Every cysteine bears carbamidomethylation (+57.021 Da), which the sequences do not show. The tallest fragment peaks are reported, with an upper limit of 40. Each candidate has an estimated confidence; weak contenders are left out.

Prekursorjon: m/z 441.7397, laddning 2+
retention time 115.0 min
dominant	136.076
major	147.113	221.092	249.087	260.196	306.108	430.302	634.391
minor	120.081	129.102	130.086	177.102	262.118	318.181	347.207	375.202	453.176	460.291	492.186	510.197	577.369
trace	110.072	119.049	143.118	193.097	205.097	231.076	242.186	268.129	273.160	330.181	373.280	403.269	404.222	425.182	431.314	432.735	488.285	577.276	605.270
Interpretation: (fo)-GYGFGLIK
Chance of being right: 0.85
Precursor error: +0.2 ppm
Share of listed intensity explained: 91%
Backbone bonds with an ion: 6 of 7
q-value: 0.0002
Species: Mus musculus
Measured neutral mass: 881.465 Da
Labelled peaks:
mz,ion
120.081,immonium F
129.102,y1-H2O
130.086,y1-NH3
136.076,immonium Y
147.113,y1
177.102,internal GF-CO
205.097,internal GF
221.092,a2
231.076,b2-H2O
242.186,y2-H2O
249.087,b2
260.196,y2
262.118,internal GFG
306.108,b3
318.181,internal FGL
373.280,y3
375.202,internal GFGL
425.182,a4
430.302,y4
432.735,precursor-H2O^2+
453.176,b4
492.186,b5-H2O
510.197,b5
577.369,y5
605.270,b6-H2O
634.391,y6

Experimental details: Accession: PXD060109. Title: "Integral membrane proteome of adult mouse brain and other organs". Sample organism: Mus musculus. Sample details: genotype: wild type; material: skeletal muscle; extract: integral membrane fraction (carbonate-extracted); time: adult. Protease for the digest: trypsin.